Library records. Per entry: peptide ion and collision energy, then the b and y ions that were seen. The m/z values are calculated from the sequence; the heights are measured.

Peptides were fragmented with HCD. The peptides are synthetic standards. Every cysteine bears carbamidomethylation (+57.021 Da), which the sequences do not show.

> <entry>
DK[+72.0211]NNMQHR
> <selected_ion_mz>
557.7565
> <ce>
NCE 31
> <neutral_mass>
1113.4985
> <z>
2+
m/z	norm. int.	Annotation
175.12	60	y1
286.14	2	y4(2+)
312.18	50	y2
316.15	35	b2
338.14	1	b5(2+)
343.16	9	y5(2+)
402.17	1	b6(2+)
430.19	12	b3
440.24	37	y3
500.24	2	y7(2+)
544.24	6	b4
571.28	37	y4
675.28	4	b5
685.32	100	y5
803.34	1	b6
940.39	1	b7
//

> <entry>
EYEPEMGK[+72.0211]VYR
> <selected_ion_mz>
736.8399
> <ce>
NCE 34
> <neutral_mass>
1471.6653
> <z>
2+
m/z	norm. int.	Annotation
175.12	13	y1
293.11	13	b2
338.18	10	y2
437.25	9	y3
526.27	25	y8(2+)
637.37	4	y4
694.39	35	y5
825.43	39	y6
954.47	18	y7
1051.52	100	y8
1180.57	12	y9
//

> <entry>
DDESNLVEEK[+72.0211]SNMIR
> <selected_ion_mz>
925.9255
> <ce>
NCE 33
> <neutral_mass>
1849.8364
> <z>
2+
m/z	norm. int.	Annotation
175.12	19	y1
231.06	15	b2
288.20	7	y2
360.10	14	b3
419.24	4	y3
447.14	5	b4
533.29	8	y4
561.18	5	b5
620.32	22	y5
674.26	18	b6
773.33	4	b7
820.43	25	y6
949.48	35	y7
1078.52	100	y8
1177.59	76	y9
1290.67	20	y10
1404.72	10	y11
1491.75	7	y12
//

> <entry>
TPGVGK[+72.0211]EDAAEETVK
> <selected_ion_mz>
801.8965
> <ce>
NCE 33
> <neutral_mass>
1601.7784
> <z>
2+
m/z	norm. int.	Annotation
147.11	69	y1
199.11	5	b2
256.13	22	b3
347.23	19	y3
355.20	100	b4
412.22	13	b5
476.27	24	y4
856.40	10	b8
927.44	10	b9
//

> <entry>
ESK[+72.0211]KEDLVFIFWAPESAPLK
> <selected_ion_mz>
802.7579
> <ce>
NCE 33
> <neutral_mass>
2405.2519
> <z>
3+
m/z	norm. int.	Annotation
147.11	11	y1
217.08	2	b2
260.20	4	y2
357.25	56	y3
371.21	13	y7(2+)
417.20	4	b3
428.29	10	y4
451.73	3	b7(2+)
501.26	8	b8(2+)
515.32	18	y5
545.29	3	b4
574.80	11	b9(2+)
631.34	1	b10(2+)
644.36	4	y6
674.34	4	b5
703.38	3	y12(2+)
741.41	100	y7
789.36	7	b6
797.91	3	b12(2+)
812.45	52	y8
833.43	2	b13(2+)
902.45	14	b7
998.53	39	y9
1001.51	24	b8
1130.58	10	b19(2+)
1145.60	31	y10
1148.58	28	b9
1258.68	4	y11
1261.67	9	b10
1405.75	3	y12
1408.74	7	b11
//

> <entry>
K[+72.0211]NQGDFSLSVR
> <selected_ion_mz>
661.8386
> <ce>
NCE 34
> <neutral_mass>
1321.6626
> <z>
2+
m/z	norm. int.	Annotation
175.12	38	y1
274.19	8	y2
315.17	48	b2
361.22	27	y3
443.22	14	b3
474.30	15	y4
500.25	1	b4
525.25	1	b9(2+)
561.34	33	y5
615.27	3	b5
708.40	64	y6
823.43	24	y7
880.45	100	y8
1008.51	92	y9
1122.55	59	y10
//

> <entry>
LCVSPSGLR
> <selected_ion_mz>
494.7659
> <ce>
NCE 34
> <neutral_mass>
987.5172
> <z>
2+
m/z	norm. int.	Annotation
175.12	23	y1
265.16	3	y5(2+)
274.12	34	b2
288.20	2	y2
345.22	3	y3
373.19	3	b3
432.26	2	y4
438.22	1	y8(2+)
529.31	39	y5
616.34	85	y6
715.41	100	y7
875.44	20	y8
//

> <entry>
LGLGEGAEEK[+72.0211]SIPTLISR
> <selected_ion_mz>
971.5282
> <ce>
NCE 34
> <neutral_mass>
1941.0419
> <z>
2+
m/z	norm. int.	Annotation
171.11	7	b2
175.12	12	y1
262.15	14	y2
284.20	2	b3
341.22	1	b4
375.24	8	y3
470.26	2	b5
488.32	6	y4
589.37	4	y5
598.32	2	b7
686.42	100	y6
727.36	2	b8
799.50	16	y7
856.40	1	b9
886.54	41	y8
1056.52	1	b10
1086.65	31	y9
1143.55	1	b11
1215.69	27	y10
1344.74	29	y11
1415.77	13	y12
1472.80	32	y13
1601.84	5	y14
1658.86	7	y15
//

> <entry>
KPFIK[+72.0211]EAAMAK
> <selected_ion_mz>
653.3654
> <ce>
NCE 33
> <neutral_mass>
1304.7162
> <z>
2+
m/z	norm. int.	Annotation
147.11	81	y1
218.15	76	y2
226.15	38	b2
349.19	33	y3
373.22	20	b3
420.23	24	y4
443.76	10	b7(2+)
486.31	13	b4
491.26	27	y5
589.32	100	y10(2+)
620.31	25	y6
815.47	20	b6
820.42	80	y7
886.50	27	b7
933.51	65	y8
957.54	95	b8
1080.58	69	y9
1088.58	38	b9
1159.62	39	b10
1177.63	97	y10
//